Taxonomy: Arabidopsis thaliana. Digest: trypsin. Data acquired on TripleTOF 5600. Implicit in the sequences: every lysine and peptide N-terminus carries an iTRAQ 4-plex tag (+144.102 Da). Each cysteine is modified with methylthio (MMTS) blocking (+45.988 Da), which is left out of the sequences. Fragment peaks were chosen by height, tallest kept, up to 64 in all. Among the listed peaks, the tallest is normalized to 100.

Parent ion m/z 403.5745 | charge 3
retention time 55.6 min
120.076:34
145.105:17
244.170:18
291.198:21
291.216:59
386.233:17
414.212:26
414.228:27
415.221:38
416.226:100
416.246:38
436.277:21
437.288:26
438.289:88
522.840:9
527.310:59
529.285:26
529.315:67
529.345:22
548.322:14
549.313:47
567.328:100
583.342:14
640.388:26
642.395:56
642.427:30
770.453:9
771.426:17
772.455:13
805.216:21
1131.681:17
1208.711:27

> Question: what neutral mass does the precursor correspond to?
Multiplying (m/z − 1.00728) by 3 gives a neutral mass of 1207.702 Da.

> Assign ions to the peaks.
b3 416.226 | y3 567.328 | y2 438.289 | b4 529.315 | y1 291.216 | b5 642.395 | y3-H2O 549.313 | precursor 1208.711 | b6 771.426

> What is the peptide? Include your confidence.
  VGDILEFK | 99%

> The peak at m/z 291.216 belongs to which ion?
The peak at m/z 291.216 comes from y1, that is, the last residue (K), charge 1+.

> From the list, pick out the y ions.
y1, y2 and y3.

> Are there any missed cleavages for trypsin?
No missed sites.